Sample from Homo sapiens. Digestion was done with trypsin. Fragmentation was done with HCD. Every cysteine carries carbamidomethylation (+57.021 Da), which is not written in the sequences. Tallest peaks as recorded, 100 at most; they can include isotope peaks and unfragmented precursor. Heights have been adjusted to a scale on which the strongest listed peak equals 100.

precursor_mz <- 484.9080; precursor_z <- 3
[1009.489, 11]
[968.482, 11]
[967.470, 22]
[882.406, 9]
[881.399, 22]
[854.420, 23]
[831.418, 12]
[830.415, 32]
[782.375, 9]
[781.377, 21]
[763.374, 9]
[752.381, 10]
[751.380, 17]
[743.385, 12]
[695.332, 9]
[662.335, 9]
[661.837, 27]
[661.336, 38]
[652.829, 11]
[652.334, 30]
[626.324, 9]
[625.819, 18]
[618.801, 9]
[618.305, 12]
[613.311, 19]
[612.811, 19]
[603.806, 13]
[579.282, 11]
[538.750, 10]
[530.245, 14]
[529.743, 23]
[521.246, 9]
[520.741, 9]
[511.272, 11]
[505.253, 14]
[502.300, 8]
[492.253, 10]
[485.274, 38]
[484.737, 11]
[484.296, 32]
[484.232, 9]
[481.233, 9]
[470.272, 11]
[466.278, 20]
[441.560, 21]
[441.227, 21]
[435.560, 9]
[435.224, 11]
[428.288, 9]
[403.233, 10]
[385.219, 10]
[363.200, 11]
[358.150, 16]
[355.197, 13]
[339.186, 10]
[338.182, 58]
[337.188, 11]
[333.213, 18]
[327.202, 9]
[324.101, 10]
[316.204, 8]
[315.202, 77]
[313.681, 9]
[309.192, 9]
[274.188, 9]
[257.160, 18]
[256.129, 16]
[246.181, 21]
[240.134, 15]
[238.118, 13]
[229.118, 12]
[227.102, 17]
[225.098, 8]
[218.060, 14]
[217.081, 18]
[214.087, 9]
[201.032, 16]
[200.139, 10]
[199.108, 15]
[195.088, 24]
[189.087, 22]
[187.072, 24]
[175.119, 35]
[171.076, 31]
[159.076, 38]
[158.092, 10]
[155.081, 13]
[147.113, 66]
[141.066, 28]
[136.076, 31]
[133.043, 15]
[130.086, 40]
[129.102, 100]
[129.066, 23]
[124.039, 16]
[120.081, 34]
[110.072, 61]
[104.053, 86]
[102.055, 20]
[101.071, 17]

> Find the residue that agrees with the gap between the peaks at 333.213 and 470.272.
The gap equals 137.059 and corresponds to histidine (H), which has a residue mass of 137.059.

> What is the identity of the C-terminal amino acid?
Lysine (K)

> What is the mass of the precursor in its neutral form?
Applying (m/z − 1.00728) × 3 yields 1451.702 Da.

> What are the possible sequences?
MPGTVHSSWHSVK
Probability: 99%

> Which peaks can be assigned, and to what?
147.113 y1 | 246.181 y2 | 333.213 y3 | 470.272 y4 | 743.385 y6 | 830.415 y7 | 967.470 y8 | 612.811 y11^2 | 661.336 y12^2 | 441.227 y12^3 | 129.102 y1-18 | 130.086 y1-17 | 315.202 y3-18 | 603.806 y11-18^2 | 652.334 y12-18^2 | 238.118 internal-PGT-18 | 256.129 internal-PGT | 338.182 internal-TVH | 355.197 internal-PGTV | 492.253 internal-PGTVH | 104.053 immonium M | 110.072 immonium H | 316.204 y3-18 M+1 | 339.186 internal-TVH M+1 | 441.560 y12^3 M+1 | 613.311 y11^2 M+1 | 652.829 y12-18^2 M+1 | 661.837 y12^2 M+1 | 662.335 y12^2 M+2 | 831.418 y7 M+1 | 968.482 y8 M+1